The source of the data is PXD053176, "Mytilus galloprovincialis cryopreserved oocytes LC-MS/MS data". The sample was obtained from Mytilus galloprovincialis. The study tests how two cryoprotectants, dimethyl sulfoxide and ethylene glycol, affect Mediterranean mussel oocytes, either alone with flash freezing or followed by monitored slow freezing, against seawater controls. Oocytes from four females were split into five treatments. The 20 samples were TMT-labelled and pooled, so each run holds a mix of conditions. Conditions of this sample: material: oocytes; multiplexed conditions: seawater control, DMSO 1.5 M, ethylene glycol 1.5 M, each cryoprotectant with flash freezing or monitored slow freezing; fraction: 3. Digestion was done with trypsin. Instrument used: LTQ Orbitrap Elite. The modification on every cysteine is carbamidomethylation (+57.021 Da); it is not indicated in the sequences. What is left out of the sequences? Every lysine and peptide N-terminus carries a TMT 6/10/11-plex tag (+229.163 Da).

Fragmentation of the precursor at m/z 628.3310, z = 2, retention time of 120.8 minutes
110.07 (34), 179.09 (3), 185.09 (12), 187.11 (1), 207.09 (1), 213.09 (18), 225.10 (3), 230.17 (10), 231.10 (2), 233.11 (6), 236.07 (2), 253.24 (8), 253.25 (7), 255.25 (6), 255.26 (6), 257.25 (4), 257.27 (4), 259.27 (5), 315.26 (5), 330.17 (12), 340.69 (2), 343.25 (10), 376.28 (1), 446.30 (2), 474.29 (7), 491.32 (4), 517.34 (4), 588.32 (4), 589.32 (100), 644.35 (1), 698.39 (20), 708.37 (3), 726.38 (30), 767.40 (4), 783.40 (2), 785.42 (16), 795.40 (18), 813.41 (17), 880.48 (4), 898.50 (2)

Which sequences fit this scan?
  LMDHSIPDV, 99%

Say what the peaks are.
mz,ion
110.07,immonium H
185.09,internal-PD-CO
207.09,internal-HS-H2O
213.09,internal-PD
225.10,internal-HS
230.17,whole tag
233.11,y2
315.26,a1
330.17,y3
343.25,b1
446.30,a2
474.29,b2
589.32,b3
698.39,a4
708.37,b4-H2O
726.38,b4
785.42,a5
795.40,b5-H2O
813.41,b5

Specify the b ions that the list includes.
b1, b2, b3, b4 and b5.

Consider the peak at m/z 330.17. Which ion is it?
m/z 330.17 is assigned as y3, that is, the last 3 residues (PDV), charge 1+.